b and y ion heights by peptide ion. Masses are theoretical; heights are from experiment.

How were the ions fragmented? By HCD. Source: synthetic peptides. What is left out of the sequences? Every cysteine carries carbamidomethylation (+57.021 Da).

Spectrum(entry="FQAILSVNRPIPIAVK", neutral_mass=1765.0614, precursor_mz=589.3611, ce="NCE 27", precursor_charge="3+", mz=np.array([147.113, 246.181, 276.134, 317.218, 347.171, 460.255, 527.355, 597.372, 653.914, 710.456, 737.492, 745.974, 810.004]), abundance=np.array([46, 16, 294, 20, 124, 21, 26, 107, 227, 229, 11, 999, 71]), annotation=["y1", "y2", "b2", "y3", "b3", "b4", "y5", "y11++", "y12++", "y13++", "y7", "y14++", "y15++"])

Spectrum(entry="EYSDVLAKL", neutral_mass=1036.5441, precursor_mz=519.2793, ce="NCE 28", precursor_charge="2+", mz=np.array([132.102, 260.197, 272.197, 293.113, 331.234, 373.226, 444.318, 454.758, 495.172, 543.386, 594.241, 658.413, 707.325, 745.445, 778.362, 906.457, 908.509]), abundance=np.array([193, 668, 17, 143, 649, 66, 940, 26, 28, 426, 28, 354, 13, 999, 20, 15, 59]), annotation=["y1", "y2", "y5++", "b2", "y3", "y7++", "y4", "y8++", "b4", "y5", "b5", "y6", "b6", "y7", "b7", "b8", "y8"])

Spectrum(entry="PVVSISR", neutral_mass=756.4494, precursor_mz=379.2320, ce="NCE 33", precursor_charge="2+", mz=np.array([175.119, 197.128, 375.235, 462.267, 561.336, 660.404]), abundance=np.array([347, 349, 36, 364, 999, 420]), annotation=["y1", "b2", "y3", "y4", "y5", "y6"])

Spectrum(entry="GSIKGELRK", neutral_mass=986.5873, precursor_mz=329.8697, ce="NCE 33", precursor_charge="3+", mz=np.array([145.061, 147.113, 208.653, 258.145, 301.685, 303.214, 365.732, 386.240, 416.298, 422.274, 443.261, 465.790, 545.341, 602.362, 730.457]), abundance=np.array([49, 146, 62, 14, 125, 76, 236, 9, 292, 19, 9, 11, 81, 999, 196]), annotation=["b2", "y1", "y3++", "b3", "y5++", "y2", "y6++", "b4", "y3", "y7++", "b5", "y8++", "y4", "y5", "y6"])

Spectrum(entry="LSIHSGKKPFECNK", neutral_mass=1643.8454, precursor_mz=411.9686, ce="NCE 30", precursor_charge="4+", mz=np.array([147.113, 201.123, 397.679, 421.186, 444.556, 482.250, 511.261, 538.298, 550.229, 554.284, 597.800, 666.330, 697.297, 794.350]), abundance=np.array([195, 99, 309, 49, 999, 115, 958, 72, 61, 98, 377, 415, 82, 321]), annotation=["y1", "b2", "y6++", "y3", "y11+++", "y12+++", "y13+++", "b5", "y4", "y9++", "y10++", "y11++", "y5", "y6"])